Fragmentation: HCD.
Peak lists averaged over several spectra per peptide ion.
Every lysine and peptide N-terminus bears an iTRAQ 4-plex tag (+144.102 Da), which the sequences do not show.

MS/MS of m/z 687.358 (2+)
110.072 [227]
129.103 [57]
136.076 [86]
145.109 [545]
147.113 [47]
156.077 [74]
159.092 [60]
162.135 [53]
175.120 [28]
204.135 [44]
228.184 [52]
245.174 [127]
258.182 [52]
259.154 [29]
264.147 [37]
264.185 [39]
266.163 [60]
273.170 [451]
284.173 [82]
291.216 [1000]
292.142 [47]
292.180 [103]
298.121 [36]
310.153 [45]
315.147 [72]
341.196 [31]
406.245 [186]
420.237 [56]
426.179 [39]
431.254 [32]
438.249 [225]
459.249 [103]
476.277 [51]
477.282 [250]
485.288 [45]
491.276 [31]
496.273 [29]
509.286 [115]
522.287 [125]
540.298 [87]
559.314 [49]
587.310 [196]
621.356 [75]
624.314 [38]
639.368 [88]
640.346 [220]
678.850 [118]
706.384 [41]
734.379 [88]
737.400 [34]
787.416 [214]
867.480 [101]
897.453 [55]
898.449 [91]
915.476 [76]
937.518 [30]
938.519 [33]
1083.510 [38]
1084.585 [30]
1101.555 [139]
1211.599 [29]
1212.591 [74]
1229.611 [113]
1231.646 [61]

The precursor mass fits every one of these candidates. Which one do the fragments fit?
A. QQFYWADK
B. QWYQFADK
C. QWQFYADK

The peptide is QWQFYADK (C). Counting the matched b and y ions gives 7 for A, 9 for B and 12 for C.

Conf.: 99%
Matched peaks: Y immonium at 136.076; whole tag at 145.109; W immonium at 159.092; a1 at 245.174; b1 at 273.170; y1 at 291.216; int. WQ at 315.147; y2 at 406.245; a2 at 431.254; b2 at 459.249; y3 at 477.282; a3 at 559.314; b3 at 587.310; y4 at 640.346; precursor-NH3^2+ at 678.850; a4 at 706.384; b4 at 734.379; y5 at 787.416; y6-NH3 at 898.449; y6 at 915.476; b7 at 1083.510; y7 at 1101.555